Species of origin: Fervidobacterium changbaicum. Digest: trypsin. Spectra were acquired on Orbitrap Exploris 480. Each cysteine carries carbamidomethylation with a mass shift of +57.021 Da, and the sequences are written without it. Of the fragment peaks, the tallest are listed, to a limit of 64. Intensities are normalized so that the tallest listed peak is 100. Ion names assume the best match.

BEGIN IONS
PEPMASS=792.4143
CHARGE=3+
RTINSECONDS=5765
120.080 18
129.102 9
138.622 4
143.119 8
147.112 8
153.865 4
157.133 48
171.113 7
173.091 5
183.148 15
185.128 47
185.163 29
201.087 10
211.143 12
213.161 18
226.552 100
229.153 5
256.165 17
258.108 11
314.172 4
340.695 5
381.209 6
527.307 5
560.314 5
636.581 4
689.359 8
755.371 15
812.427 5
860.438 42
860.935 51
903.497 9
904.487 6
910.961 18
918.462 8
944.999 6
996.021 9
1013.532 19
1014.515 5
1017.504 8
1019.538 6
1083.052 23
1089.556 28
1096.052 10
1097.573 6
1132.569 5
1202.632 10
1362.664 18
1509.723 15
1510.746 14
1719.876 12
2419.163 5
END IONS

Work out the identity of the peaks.
- 860.94: y14++ M+1
- 157.13: a2
- 185.13: b2
- 860.44: y14++
- 1089.56: y9
- 120.08: imm. F
- 910.96: y15++
- 1362.66: y11
- 256.17: b3
- 183.15: internal-PI-CO
- 1509.72: y12
- 755.37: y12++
- 1719.88: y14
- 211.14: internal-PI
- 258.11: internal-AEG
- 1096.05: y19++
- 201.09: internal-AE
- 1202.63: y10
- 903.50: y7
- 996.02: y17++
- 129.10: y1-H2O
- 143.12: internal-GL-CO
- 147.11: y1
- 689.36: y5
- 171.11: internal-GL
- 1014.52: y8-H2O
- 560.31: y4
- 173.09: internal-AE-CO
- 314.17: internal-LAE

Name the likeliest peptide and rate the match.
* ALAEGLTPIFCIGETLEERQK [99%]

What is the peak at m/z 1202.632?
m/z 1202.632, ion y10, the last 10 residues (IGETLEERQK), charge 1+.

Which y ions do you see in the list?
y1, y4, y5, y7, y9, y10, y11, y12, y14, y15, y17 and y19.